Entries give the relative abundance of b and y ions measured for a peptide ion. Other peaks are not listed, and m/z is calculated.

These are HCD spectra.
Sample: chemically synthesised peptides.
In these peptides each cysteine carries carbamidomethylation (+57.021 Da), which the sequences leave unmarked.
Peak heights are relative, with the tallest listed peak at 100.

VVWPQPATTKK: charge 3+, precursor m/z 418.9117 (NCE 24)
```text
(147.113 5) <y1>,
(199.144 20) <b2>,
(275.208 1) <y2>,
(323.200 10) <y6²⁺>,
(376.255 1) <y3>,
(385.223 6) <b3>,
(387.229 3) <y7²⁺>,
(435.756 49) <y8²⁺>,
(477.303 9) <y4>,
(482.276 2) <b4>,
(528.795 100) <y9²⁺>,
(548.340 3) <y5>,
(578.330 7) <y10²⁺>,
(610.335 4) <b5>,
(645.393 41) <y6>,
(773.452 4) <y7>,
(870.504 15) <y8>
```

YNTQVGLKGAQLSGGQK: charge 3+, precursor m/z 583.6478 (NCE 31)
```text
(147.113 17) <y1>,
(195.111 1) <y4²⁺>,
(238.627 1) <y5²⁺>,
(275.171 4) <y2>,
(278.114 55) <b2>,
(295.169 1) <y6²⁺>,
(332.193 8) <y3>,
(359.198 1) <y7²⁺>,
(379.161 19) <b3>,
(389.214 19) <y4>,
(476.246 42) <y5>,
(487.275 34) <y10²⁺>,
(507.220 3) <b4>,
(516.777 1) <b10²⁺>,
(543.817 8) <y11²⁺>,
(572.328 79) <y12²⁺>,
(589.330 29) <y6>,
(606.288 2) <b5>,
(621.862 87) <y13²⁺>,
(637.349 1) <b12²⁺>,
(663.310 3) <b6>,
(685.891 23) <y14²⁺>,
(717.389 14) <y7>,
(736.415 100) <y15²⁺>,
(788.426 11) <y8>,
(793.436 43) <y16²⁺>,
(845.448 68) <y9>,
(961.510 1) <b9>,
(973.543 20) <y10>,
(1032.547 1) <b10>,
(1086.627 4) <y11>,
(1143.648 17) <y12>,
(1242.716 9) <y13>
```

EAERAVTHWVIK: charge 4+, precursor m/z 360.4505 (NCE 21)
```text
(147.113 23) <y1>,
(260.197 8) <y2>,
(294.845 2) <y7³⁺>,
(341.705 15) <y5²⁺>,
(359.265 8) <y3>,
(370.557 100) <y9³⁺>,
(392.229 98) <y6²⁺>,
(413.572 49) <y10³⁺>,
(437.251 28) <y11³⁺>,
(441.763 27) <y7²⁺>,
(477.282 20) <y8²⁺>,
(545.345 27) <y4>,
(682.404 8) <y5>,
(783.451 7) <y6>
```

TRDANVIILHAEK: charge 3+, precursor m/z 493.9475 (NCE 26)
```text
(147.113 12) <y1>,
(242.629 3) <y4²⁺>,
(279.635 7) <b5²⁺>,
(299.171 4) <y5²⁺>,
(329.169 19) <b6²⁺>,
(347.193 9) <y3>,
(355.713 9) <y6²⁺>,
(385.711 9) <b7²⁺>,
(412.255 12) <y7²⁺>,
(442.253 3) <b8²⁺>,
(484.251 27) <y4>,
(558.263 50) <b5>,
(567.325 4) <b10²⁺>,
(597.336 40) <y5>,
(657.331 100) <b6>,
(667.365 11) <b12²⁺>,
(710.420 94) <y6>,
(770.416 31) <b7>,
(823.504 22) <y7>,
(883.500 11) <b8>,
(996.584 4) <b9>
```

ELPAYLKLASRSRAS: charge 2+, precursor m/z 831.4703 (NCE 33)
```text
(243.134 10) <b2>,
(340.187 6) <b3>,
(411.224 7) <b4>,
(420.220 8) <y4>,
(488.288 6) <y9²⁺>,
(574.287 11) <b5>,
(626.362 4) <y11²⁺>,
(663.353 5) <y6>,
(665.380 4) <b12²⁺>,
(710.407 100) <y13²⁺>,
(734.390 7) <y7>,
(743.430 17) <b13²⁺>,
(766.949 43) <y14²⁺>,
(778.949 14) <b14²⁺>,
(847.474 9) <y8>,
(975.569 7) <y9>,
(1088.653 9) <y10>
```

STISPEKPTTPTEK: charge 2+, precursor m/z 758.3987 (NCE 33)
```text
(147.113 14) <y1>,
(189.087 31) <b2>,
(276.155 13) <y2>,
(302.171 19) <b3>,
(377.203 8) <y3>,
(389.203 25) <b4>,
(451.253 5) <y8²⁺>,
(474.256 49) <y4>,
(486.256 2) <b5>,
(564.301 55) <y10²⁺>,
(575.304 8) <y5>,
(607.817 55) <y11²⁺>,
(615.298 2) <b6>,
(664.359 16) <y12²⁺>,
(676.351 4) <y6>,
(714.883 7) <y13²⁺>,
(743.393 3) <b7>,
(773.404 100) <y7>,
(901.499 24) <y8>,
(1030.542 11) <y9>,
(1042.542 12) <b10>,
(1127.594 97) <y10>,
(1214.626 42) <y11>,
(1240.642 4) <b12>,
(1327.710 8) <y12>,
(1369.685 4) <b13>
```

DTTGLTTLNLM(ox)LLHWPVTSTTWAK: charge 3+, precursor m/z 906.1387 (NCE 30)
```text
(147.113 6) <y1>,
(217.082 28) <b2>,
(218.150 19) <y2>,
(375.151 33) <b4>,
(404.229 22) <y3>,
(488.235 23) <b5>,
(505.277 7) <y4>,
(589.283 8) <b6>,
(606.325 6) <y5>,
(693.357 8) <y6>,
(794.404 20) <y7>,
(803.415 7) <b8>,
(843.937 8) <y14²⁺>,
(900.479 6) <y15²⁺>,
(957.501 27) <y16²⁺>,
(990.525 100) <y9>,
(1014.043 41) <y17²⁺>,
(1064.567 58) <y18²⁺>,
(1106.570 7) <b20²⁺>,
(1115.090 78) <y19²⁺>,
(1176.605 49) <y10>,
(1200.143 18) <y21²⁺>,
(1250.667 14) <y22²⁺>,
(1313.664 41) <y11>,
(1426.748 8) <y12>
```

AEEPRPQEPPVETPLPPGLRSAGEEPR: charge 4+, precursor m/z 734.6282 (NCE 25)
```text
(175.119 5) <y1>,
(201.087 11) <b2>,
(272.172 11) <y2>,
(330.130 7) <b3>,
(401.214 3) <y3>,
(422.558 12) <y12³⁺>,
(492.604 14) <y14³⁺>,
(517.749 7) <b9²⁺>,
(526.286 4) <y15³⁺>,
(566.275 16) <b10²⁺>,
(583.283 4) <b5>,
(615.809 15) <b11²⁺>,
(633.333 38) <y12²⁺>,
(634.674 7) <y18³⁺>,
(667.025 53) <y19³⁺>,
(680.331 15) <b12²⁺>,
(680.336 15) <b6>,
(689.875 5) <y13²⁺>,
(730.854 39) <b13²⁺>,
(738.402 100) <y14²⁺>,
(788.926 21) <y15²⁺>,
(853.447 27) <y16²⁺>,
(869.461 12) <y24³⁺>,
(912.475 11) <y25³⁺>,
(937.437 38) <b8>,
(951.508 14) <y18²⁺>,
(1230.611 5) <b11>
```

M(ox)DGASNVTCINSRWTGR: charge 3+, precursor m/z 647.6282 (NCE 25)
```text
(263.070 30) <b2>,
(320.091 12) <b3>,
(391.128 18) <b4>,
(438.725 6) <y7²⁺>,
(478.160 3) <b5>,
(495.267 1) <y8²⁺>,
(575.283 13) <y9²⁺>,
(592.203 1) <b6>,
(625.807 63) <y10²⁺>,
(675.341 21) <y11²⁺>,
(691.272 4) <b7>,
(732.362 40) <y12²⁺>,
(775.878 100) <y13²⁺>,
(792.319 1) <b8>,
(811.397 30) <y14²⁺>,
(839.908 85) <y15²⁺>,
(897.421 31) <y16²⁺>
```

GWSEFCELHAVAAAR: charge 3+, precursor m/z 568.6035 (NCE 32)
```text
(175.119 22) <y1>,
(244.108 72) <b2>,
(246.156 6) <y2>,
(331.140 3) <b3>,
(348.201 19) <y7²⁺>,
(388.230 28) <y4>,
(404.743 7) <y8²⁺>,
(469.264 9) <y9²⁺>,
(487.299 34) <y5>,
(549.280 42) <y10²⁺>,
(558.336 67) <y6>,
(622.814 64) <y11²⁺>,
(687.335 18) <y12²⁺>,
(695.395 74) <y7>,
(730.851 100) <y13²⁺>,
(808.479 26) <y8>,
(937.521 17) <y9>,
(1097.552 12) <y10>,
(1244.620 4) <y11>
```

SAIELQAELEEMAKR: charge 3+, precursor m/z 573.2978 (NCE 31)
```text
(159.076 46) <b2>,
(175.119 24) <y1>,
(272.160 21) <b3>,
(303.214 5) <y2>,
(374.251 8) <y3>,
(382.192 6) <y6²⁺>,
(401.203 21) <b4>,
(438.734 8) <y7²⁺>,
(503.255 8) <y8²⁺>,
(505.292 15) <y4>,
(538.774 46) <y9²⁺>,
(602.803 53) <y10²⁺>,
(634.334 28) <y5>,
(659.345 100) <y11²⁺>,
(723.867 91) <y12²⁺>,
(763.377 68) <y6>,
(780.409 53) <y13²⁺>,
(876.461 51) <y7>,
(1005.503 39) <y8>,
(1076.541 75) <y9>,
(1204.599 22) <y10>
```